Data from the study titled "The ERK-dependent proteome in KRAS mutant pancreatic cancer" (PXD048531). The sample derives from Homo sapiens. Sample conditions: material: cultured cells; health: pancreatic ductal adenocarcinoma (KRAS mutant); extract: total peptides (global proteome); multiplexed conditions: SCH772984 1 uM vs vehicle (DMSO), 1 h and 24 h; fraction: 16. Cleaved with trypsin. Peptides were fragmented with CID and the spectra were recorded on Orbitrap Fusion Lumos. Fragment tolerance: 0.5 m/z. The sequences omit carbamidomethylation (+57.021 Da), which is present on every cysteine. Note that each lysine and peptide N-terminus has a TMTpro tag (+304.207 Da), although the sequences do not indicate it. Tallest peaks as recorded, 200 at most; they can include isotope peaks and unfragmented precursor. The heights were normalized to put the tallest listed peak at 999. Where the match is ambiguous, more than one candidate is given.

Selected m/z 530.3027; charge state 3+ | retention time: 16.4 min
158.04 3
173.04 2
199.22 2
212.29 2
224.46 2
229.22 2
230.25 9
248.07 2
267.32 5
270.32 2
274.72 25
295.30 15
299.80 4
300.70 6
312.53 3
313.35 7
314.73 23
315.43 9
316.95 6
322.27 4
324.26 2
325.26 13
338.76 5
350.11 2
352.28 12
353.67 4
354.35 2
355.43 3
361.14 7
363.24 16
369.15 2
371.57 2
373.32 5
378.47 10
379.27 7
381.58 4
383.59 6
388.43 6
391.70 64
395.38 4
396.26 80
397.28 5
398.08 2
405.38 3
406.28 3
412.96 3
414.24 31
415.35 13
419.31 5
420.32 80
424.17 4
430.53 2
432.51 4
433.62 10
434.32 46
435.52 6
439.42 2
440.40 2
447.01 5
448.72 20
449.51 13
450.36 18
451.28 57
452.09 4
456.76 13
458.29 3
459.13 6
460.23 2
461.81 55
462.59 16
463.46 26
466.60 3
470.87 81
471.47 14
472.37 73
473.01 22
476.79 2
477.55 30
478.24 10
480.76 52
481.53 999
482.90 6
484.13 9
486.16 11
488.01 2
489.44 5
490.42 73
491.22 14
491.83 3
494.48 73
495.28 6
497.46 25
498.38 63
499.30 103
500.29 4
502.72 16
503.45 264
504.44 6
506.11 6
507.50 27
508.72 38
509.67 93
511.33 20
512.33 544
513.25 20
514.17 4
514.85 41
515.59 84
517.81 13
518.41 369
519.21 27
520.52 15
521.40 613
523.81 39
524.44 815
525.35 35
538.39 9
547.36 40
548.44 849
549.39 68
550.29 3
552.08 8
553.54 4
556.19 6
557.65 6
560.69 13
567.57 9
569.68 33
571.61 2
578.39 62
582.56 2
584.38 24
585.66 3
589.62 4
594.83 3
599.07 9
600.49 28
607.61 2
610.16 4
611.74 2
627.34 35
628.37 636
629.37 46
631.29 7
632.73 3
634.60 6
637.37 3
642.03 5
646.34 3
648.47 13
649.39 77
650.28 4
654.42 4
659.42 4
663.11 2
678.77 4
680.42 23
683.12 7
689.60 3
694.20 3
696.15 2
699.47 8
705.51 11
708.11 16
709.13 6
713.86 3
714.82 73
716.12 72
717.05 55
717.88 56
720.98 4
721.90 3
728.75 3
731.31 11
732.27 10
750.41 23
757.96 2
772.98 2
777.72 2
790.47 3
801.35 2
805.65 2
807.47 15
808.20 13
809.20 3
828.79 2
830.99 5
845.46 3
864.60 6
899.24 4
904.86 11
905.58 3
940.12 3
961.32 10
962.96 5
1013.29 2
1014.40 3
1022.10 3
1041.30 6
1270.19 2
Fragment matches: y1 +K 451.28 | y2 +P 548.44 | y2++ 274.72 | y3 +T 649.39 | y4 +T 750.41 | y7++ +PGG 481.53 | y9++ +GH 578.39 | b3 +EGH 628.37 | b3++ 314.73 | b5++ +PG 391.70 | b6++ +G 420.32 | b7++ +T 470.87 | b8++ +T 521.40 | b8-H2O++ 512.33 | a3 600.49 | prec-H2O+++ 524.44 | y1 M+1 452.09 | y2 M+1 549.39 | b3 M+1 629.37 | y3 M+1 650.28
Assignment: EGHPGGTTPK (prob. 99%)
Mods: only the fixed ones; Molecular formula: C57[13C]14H115N15[15N]4O21; Calculated mass: 1587.8866 Da; Share of listed intensity explained: 62%; Bonds covered: 7 of 9; Protein's organism: Homo sapiens